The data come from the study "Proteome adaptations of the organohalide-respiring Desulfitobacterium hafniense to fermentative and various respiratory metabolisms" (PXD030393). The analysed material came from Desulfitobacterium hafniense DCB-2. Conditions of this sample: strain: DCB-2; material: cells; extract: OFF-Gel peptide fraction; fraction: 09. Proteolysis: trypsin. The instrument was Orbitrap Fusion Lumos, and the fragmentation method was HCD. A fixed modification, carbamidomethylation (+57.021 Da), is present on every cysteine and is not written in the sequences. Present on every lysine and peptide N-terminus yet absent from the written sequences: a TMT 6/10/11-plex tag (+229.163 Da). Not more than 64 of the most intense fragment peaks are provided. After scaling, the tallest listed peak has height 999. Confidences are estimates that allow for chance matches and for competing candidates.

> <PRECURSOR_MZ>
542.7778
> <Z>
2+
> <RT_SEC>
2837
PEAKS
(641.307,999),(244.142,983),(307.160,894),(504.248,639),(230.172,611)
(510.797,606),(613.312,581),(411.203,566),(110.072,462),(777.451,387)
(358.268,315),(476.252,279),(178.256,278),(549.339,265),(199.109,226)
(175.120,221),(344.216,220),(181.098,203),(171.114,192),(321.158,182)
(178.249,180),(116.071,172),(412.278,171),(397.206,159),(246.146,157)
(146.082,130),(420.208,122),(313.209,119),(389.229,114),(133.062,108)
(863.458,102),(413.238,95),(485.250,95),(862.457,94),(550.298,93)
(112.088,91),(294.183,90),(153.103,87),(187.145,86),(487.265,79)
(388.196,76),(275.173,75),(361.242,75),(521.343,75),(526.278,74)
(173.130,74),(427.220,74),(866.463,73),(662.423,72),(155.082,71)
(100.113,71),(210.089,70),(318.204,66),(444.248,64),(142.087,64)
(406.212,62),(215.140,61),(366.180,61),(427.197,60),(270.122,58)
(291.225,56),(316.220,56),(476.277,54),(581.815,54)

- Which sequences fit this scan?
  NCHPTIN
Confidence in the match: 90%

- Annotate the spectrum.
  641.307 (b3+), 504.248 (b2+), 230.172 (tag ion), 613.312 (a3+), 411.203 (b5-H2O++), 110.072 (immonium H), 476.252 (a2+), 344.216 (b1+), 246.146 (y2+), 420.208 (b5++), 133.062 (y1+), 427.220 (y4-NH3+), 444.248 (y4+), 316.220 (a1+)

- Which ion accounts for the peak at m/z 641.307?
  The peak at m/z 641.307 is assigned to b3+, which represents the first 3 residues (NCH), charge 1+.